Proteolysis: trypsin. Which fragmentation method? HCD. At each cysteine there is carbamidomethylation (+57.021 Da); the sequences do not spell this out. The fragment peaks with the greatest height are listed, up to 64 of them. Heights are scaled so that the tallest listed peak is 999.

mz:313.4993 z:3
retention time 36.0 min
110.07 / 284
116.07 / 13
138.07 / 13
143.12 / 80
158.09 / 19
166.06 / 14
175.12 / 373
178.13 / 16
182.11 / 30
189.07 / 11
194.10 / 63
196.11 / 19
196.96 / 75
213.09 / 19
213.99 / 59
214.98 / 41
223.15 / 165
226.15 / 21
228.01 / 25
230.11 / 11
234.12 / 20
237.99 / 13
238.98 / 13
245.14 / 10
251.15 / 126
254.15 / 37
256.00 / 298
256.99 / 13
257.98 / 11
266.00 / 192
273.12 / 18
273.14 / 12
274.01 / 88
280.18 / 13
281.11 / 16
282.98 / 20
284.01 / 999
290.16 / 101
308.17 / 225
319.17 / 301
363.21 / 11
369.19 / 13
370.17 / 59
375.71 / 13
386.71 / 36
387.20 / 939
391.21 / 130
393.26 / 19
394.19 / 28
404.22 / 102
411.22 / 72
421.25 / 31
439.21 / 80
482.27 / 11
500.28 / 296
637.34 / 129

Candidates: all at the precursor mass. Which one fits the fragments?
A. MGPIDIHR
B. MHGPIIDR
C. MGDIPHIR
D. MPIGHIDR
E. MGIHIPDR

E, namely MGIHIPDR. Totals of matched b and y ions: 4 for A, 2 for B, 4 for C, 2 for D and 10 for E.

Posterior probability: 99%
Interpreted peaks:
110.07 → imm(H)
158.09 → y1-NH3
175.12 → y1
189.07 → b2
194.10 → y3++
213.09 → internal-PD
223.15 → internal-IH-CO
251.15 → internal-IH
273.12 → y2-NH3
308.17 → internal-GIH
319.17 → y5++
369.19 → y3-H2O
370.17 → y3-NH3
375.71 → y6++
387.20 → y3
404.22 → y7++
411.22 → a4
421.25 → internal-GIHI
439.21 → b4
482.27 → y4-H2O
500.28 → y4
637.34 → y5